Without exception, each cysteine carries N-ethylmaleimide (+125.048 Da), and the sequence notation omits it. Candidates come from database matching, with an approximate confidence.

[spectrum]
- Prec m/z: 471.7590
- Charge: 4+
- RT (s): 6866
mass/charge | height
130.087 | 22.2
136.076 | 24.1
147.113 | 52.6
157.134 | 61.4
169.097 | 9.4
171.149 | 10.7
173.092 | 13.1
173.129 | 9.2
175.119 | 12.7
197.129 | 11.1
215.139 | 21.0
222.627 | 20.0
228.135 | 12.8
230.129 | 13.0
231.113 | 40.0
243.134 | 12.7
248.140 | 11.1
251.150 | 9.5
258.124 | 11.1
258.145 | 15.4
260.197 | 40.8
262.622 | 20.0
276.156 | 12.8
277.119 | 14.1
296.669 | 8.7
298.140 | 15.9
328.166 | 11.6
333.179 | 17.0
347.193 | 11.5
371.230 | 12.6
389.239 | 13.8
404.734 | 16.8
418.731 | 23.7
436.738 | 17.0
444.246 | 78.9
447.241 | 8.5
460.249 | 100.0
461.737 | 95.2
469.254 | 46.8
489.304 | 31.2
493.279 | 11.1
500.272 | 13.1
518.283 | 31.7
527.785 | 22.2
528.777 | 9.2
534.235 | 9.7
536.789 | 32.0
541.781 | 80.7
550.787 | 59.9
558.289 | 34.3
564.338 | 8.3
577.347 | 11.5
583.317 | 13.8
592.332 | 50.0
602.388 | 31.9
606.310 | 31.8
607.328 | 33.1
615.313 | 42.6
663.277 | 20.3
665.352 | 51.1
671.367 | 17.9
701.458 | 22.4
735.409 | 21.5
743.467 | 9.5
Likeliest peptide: RVAQHPFTYILNPAEK - 0.99
Mods: none | Elemental formula: C87H134N24O23 | Share of listed intensity explained: 46% | Bonds covered: 10 of 15 | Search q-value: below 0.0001 | Source protein: Tripeptidyl-peptidase 2 (TppII, Q9V6K1) | Residues: 1099-1114 | Precursor neutral mass: 1883.007 Da | Residues whose order the peaks leave open: R1-H5, P6-F7
Fragment matches:
130.087  y1-NH3
136.076  Imm-Y
147.113  y1
169.097  PA internal
222.627  y4++
228.135  LN internal
258.145  y2-H2O
276.156  y2
296.669  b5++
298.140  PAE internal
347.193  y3
418.731  b7++
444.246  y4
460.249  b8-H2O++
469.254  b8++
541.781  b9-H2O++
550.787  b9++
558.289  y5
564.338  a5
592.332  b5
607.328  b10++
671.367  y6
735.409  PFTYIL internal

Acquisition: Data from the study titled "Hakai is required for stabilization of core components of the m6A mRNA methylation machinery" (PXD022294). The sample originates from Drosophila melanogaster. Experimental condition: strain: S2R+; material: cells; genotype: control knockdown (lacZ dsRNA). Proteins were cut into peptides with trypsin. Measured on Q Exactive Plus (HCD).